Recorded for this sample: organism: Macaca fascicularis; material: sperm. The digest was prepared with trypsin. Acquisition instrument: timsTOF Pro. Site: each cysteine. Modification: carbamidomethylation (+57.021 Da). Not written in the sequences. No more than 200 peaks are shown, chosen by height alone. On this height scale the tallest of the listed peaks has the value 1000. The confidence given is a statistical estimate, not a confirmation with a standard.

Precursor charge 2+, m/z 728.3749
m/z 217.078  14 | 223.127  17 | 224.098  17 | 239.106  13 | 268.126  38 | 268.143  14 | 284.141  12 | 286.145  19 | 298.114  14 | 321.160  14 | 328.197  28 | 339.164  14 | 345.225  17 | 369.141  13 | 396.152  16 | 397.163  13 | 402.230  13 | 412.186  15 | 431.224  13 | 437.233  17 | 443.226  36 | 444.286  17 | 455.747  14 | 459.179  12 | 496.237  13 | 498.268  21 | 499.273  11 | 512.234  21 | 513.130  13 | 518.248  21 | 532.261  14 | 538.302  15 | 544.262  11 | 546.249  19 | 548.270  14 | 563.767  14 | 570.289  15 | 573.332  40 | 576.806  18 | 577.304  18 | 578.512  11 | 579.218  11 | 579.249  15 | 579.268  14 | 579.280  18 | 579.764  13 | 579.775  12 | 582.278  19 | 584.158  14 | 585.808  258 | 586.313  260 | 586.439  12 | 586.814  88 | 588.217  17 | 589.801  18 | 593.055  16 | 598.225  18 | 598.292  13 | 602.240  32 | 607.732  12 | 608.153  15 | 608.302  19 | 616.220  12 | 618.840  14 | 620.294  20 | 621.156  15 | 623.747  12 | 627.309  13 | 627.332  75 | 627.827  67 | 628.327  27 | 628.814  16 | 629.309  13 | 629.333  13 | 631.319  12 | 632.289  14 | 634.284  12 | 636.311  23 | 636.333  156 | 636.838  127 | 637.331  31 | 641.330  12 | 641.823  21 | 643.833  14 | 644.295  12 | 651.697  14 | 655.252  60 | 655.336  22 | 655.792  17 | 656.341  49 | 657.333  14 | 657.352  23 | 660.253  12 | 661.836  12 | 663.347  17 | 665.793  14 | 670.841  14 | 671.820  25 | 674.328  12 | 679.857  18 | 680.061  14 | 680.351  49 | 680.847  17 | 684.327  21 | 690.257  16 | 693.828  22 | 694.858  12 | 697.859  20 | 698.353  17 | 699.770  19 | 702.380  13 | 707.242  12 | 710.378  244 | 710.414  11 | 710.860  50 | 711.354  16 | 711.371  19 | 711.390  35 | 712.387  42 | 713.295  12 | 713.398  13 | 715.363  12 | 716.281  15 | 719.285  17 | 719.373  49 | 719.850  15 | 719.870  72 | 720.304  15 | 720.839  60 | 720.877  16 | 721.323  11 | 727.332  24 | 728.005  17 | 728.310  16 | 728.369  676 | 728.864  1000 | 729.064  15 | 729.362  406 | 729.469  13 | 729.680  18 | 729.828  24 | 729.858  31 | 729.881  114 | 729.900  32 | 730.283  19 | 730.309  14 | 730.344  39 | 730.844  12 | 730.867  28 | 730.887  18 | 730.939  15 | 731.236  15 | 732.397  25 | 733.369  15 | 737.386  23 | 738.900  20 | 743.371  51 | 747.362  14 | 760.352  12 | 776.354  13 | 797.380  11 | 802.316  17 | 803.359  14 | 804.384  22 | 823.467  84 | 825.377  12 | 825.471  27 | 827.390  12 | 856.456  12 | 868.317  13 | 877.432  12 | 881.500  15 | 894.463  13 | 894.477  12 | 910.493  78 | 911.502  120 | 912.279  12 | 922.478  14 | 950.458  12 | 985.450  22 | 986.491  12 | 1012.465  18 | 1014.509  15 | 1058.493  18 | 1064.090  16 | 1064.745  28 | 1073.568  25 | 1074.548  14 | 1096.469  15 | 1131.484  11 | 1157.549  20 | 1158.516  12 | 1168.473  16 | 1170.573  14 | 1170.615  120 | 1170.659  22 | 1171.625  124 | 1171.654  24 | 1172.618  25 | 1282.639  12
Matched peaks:
345.225  y(3)
444.286  y(4)
573.332  y(5)
710.378  y(6)
823.467  y(7)
910.493  y(8)
455.747  y(8)^2
1073.568  y(9)
1170.615  y(10)
585.808  y(10)^2
636.333  y(11)^2
679.857  y(12)^2
546.249  b(5)
1012.465  b(9)
641.330  b(12)^2
328.197  y(3)-NH3
576.806  y(10)-H2O^2
627.332  y(11)-H2O^2
670.841  y(12)-H2O^2
268.126  b(3)-H2O
719.373  p-H2O^2
719.870  p-NH3^2
598.292  PYSLH internal
727.332  PYSLHE internal
577.304  y(10)-H2O^2 iso1
586.313  y(10)^2 iso1
586.814  y(10)^2 iso2
636.838  y(11)^2 iso1
1171.625  y(10) iso1
1172.618  y(10) iso2
Putative peptide: PSTPYSLHEVAVR 99%
Formula: C65H102N18O20
Calculated monoisotopic mass: 1454.7518 Da
Mass error: -11.3 ppm
Neutral mass: 1454.735 Da
Cleavage: one end was not made by the enzyme